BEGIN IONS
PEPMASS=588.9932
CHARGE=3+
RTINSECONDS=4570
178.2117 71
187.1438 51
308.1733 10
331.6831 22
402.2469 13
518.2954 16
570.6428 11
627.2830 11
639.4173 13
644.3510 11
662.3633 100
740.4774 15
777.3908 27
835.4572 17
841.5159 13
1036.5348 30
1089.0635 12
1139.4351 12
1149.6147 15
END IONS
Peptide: LK(gg)VLATTFDPYLGGR - 90%
Formula: C81H129N21O23
Precursor error: +0.4 ppm
Cleavages seen: 5 of 14
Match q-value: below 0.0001
Species: Homo sapiens
Identified fragments: {"331.6831": "y(6)(2+)", "402.2469": "y(4)", "639.4173": "b(5)", "662.3633": "y(6)", "777.3908": "y(7)", "841.5159": "b(7)"}

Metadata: Organism of origin: Homo sapiens. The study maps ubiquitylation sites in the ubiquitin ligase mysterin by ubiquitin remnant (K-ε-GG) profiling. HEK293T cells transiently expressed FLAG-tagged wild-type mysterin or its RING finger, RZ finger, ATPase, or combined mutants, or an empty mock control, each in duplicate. Sample conditions: strain: HEK293T; material: cells; genotype: mysterin RING finger mutant (H4014N) overexpression; extract: K-ε-GG ubiquitin remnant peptide enrichment. Cleaved with trypsin. These are HCD spectra acquired on Orbitrap Fusion Lumos.